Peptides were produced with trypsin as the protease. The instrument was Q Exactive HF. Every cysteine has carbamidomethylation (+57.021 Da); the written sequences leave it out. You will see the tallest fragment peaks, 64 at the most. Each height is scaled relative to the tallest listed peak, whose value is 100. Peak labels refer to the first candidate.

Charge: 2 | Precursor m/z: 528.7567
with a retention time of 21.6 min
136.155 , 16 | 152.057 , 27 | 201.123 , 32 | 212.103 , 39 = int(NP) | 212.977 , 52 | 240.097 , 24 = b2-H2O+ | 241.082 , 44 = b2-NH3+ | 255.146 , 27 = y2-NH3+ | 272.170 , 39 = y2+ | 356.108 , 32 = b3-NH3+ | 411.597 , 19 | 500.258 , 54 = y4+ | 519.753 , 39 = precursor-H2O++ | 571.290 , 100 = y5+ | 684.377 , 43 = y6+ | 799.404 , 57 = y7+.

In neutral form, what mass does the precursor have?
1055.499 Da, which is the difference m/z − 1.00728 multiplied by 2.

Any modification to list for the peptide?
Modifications to report: none.

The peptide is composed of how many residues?
9 amino acid residues.

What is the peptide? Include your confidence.
QEDLANNPR
Conf.: 99%
Lower-ranked matches: n/a

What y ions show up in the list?
y2, y4, y5, y6 and y7.